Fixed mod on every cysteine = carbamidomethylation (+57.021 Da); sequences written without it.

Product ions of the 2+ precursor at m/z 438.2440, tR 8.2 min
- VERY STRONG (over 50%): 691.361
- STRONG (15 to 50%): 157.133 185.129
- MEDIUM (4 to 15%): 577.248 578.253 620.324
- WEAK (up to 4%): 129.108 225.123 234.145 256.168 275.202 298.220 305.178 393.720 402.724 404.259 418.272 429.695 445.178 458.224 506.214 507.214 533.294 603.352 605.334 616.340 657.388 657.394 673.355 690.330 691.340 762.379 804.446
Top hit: AIASDIASK
Certainty: near certain, 99%
Not ruled out: n/a
Modified residues: none | Chemical formula: C37H66N10O14 | Explained intensity: 84% | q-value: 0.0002 | Measured neutral mass: 874.473 Da | Order not fixed by the main ion series: S8-K9
Interpreted peaks: y2+ 234.145 | y3+ 305.178 | y4+ 418.272 | y5+ 533.294 | y6+ 620.324 | y7+ 691.361 | y8+ 804.446 | y8++ 402.724 | b2+ 185.129 | b3+ 256.168 | b5+ 458.224 | y7-H2O+ 673.355 | y8-H2O++ 393.720 | a2+ 157.133

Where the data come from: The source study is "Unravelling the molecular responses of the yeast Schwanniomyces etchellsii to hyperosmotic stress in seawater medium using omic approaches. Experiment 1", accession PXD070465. Experimental condition: organism: Schwanniomyces etchellsii; strain: CECT 11406; material: yeast cells. Protein digestion was performed with trypsin. Measurements were performed with TripleTOF 6600+ as the instrument.